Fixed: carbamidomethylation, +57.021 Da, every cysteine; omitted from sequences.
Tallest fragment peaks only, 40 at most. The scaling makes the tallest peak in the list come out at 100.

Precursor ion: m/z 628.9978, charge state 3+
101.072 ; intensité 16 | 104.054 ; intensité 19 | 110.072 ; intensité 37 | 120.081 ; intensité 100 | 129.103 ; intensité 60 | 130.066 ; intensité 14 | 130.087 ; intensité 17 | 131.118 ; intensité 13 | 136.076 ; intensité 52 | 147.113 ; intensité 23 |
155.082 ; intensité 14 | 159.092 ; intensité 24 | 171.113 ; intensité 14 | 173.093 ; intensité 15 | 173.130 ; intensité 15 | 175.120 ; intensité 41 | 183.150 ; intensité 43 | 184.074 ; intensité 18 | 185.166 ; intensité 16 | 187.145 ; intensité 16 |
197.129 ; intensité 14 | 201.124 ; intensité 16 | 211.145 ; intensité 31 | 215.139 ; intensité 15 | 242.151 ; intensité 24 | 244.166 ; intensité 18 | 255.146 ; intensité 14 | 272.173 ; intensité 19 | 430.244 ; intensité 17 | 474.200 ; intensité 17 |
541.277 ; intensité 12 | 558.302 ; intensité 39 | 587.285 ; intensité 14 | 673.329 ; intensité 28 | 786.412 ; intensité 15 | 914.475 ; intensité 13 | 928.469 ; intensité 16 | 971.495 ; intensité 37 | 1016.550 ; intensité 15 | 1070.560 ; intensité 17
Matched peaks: 175.120 is y1+ +R | 272.173 is y2+ +P | 430.244 is y4+ +GT | 558.302 is y5+ +Q | 673.329 is y6+ +D | 786.412 is y7+ +L | 914.475 is y9+ +GA | 971.495 is y10+ +G | 1070.560 is y11+ +V | 255.146 is y2-NH3+ | 541.277 is y5-NH3+ | 474.200 is b5-H2O+ | 587.285 is b6-H2O+ | 171.113 is internal-GL | 183.150 is internal-LP-CO | 211.145 is internal-LP | 242.151 is internal-GAL | 101.072 is Imm-Q | 120.081 is Imm-F
Hits: {"ETFGGLPIVGGALDQGTPR": "high, 99%"}
Mods: none
Molecular formula: C83H133N23O27
Calculated mass: 1883.9741 Da
Precursor error: -1.4 ppm
Bonds covered: 9 of 18
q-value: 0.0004
Species: Neurospora crassa
Observed mass: 1883.972 Da

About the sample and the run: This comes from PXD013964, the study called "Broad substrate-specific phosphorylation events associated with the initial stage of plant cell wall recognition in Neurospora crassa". The specimen is from Neurospora crassa. Experimental condition: strain: FGSC 2489; genotype: wild type; medium: Vogel's salts, pre-grown on 2% sucrose; treatment: cellobiose; dose: 0.5%; time: 2 minute. enzyme=trypsin. The experiment used Q Exactive as its mass spectrometer.